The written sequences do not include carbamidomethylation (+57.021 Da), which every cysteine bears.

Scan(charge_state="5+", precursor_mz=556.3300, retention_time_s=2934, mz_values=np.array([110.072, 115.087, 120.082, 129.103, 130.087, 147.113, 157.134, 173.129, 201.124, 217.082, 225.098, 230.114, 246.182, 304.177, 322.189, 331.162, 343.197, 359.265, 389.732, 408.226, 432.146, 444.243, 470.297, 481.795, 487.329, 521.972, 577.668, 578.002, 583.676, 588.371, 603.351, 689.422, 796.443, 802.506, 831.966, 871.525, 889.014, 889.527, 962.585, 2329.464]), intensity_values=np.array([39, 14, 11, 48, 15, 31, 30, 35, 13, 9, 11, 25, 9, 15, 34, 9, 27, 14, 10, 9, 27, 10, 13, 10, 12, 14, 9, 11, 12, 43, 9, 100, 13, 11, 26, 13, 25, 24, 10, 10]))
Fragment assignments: 110.072 -> imm(H), 129.103 -> y1-H2O, 130.087 -> y1-NH3, 147.113 -> y1, 157.134 -> a2, 173.129 -> internal-LS-CO, 201.124 -> internal-LS, 217.082 -> internal-ES, 225.098 -> internal-HS, 230.114 -> internal-TQ, 246.182 -> y2, 304.177 -> b3-H2O, 322.189 -> b3, 331.162 -> internal-TTQ, 343.197 -> internal-TQL, 359.265 -> y3, 389.732 -> b7²⁺, 470.297 -> y4-NH3, 481.795 -> b9²⁺, 487.329 -> y4, 588.371 -> y5, 689.422 -> y6, 802.506 -> y7, 831.966 -> b16²⁺, 871.525 -> y8-H2O, 962.585 -> b9
Match: ALHSKLQALGKIESEGLLSLTTQLVK (90%)
Mods: none
Calculated monoisotopic mass: 2776.6062 Da
Bond coverage: 11 of 25
Protein match: Small ribosomal subunit protein mS27 (MRPS27, Q92552)
Protein positions: 336-361
Observed mass: 2776.614 Da
Order taken from the database: A1-H3, S4-Q7, A8-L9, G10-G16, L17-S19

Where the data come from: organism=Homo sapiens. Proteins were digested with trypsin. Fragmentation = HCD.